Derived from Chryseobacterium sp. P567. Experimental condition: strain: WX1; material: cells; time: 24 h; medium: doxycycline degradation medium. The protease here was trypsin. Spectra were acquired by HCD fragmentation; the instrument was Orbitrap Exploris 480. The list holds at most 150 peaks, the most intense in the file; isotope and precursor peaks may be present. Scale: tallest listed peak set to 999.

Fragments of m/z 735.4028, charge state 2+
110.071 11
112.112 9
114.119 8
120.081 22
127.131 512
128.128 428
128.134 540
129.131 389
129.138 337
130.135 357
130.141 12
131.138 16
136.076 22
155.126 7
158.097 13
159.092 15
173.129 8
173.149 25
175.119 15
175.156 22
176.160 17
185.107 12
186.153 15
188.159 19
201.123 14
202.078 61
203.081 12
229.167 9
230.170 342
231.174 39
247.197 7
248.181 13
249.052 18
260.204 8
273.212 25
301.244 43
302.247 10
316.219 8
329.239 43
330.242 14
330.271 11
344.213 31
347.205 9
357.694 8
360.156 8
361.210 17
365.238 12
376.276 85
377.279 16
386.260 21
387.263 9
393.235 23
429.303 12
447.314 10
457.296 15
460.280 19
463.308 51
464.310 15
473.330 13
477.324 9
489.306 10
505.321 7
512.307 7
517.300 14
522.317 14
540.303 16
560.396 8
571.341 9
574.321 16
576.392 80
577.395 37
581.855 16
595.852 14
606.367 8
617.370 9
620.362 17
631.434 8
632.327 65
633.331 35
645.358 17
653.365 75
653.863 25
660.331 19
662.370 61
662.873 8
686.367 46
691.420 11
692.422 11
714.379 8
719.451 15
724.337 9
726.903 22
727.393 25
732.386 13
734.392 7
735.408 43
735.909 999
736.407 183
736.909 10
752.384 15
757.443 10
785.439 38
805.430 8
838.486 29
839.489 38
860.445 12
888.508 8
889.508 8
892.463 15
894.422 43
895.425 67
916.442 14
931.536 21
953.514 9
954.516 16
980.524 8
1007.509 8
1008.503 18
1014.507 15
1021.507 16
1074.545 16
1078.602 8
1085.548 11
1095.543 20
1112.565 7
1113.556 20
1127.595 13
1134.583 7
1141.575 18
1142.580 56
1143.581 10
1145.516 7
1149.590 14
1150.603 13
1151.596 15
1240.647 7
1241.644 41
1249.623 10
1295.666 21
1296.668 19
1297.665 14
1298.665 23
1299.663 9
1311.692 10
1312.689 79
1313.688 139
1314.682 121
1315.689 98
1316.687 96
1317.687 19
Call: (+229.16)-VGMDFDLSK(+229.16)
Probability correct: 90%
Mods: a TMT 6/10/11-plex tag on the N-terminus and a TMT 6/10/11-plex tag on K9; Formula: C60[13C]8H110N12[15N]2O19S; Mass error: -6.2 ppm; Cleavages seen: 8 of 8; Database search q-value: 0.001
Identified fragments:
y1: 376.276
y2: 463.308
y3: 576.392
y4: 691.420
y5: 838.486
y6: 953.514
y8: 1141.575
b1: 329.239
b2: 386.260
b3: 517.300
b4: 632.327
b6: 894.422
b7: 1007.509
a1: 301.244
a3: 489.306
precursor²⁺: 735.408
immonium F: 120.081
intact tag: 230.170
reporter ion: 127.131
reporter ion: 128.128
reporter ion: 128.134
reporter ion: 129.131
reporter ion: 129.138
reporter ion: 130.135
reporter ion: 130.141
reporter ion: 131.138
intact tag isotope: 231.174
a1 isotope: 302.247
b1 isotope: 330.242
y1 isotope: 377.279
b2 isotope: 387.263
y2 isotope: 464.310
y3 isotope: 577.395
b4 isotope: 633.331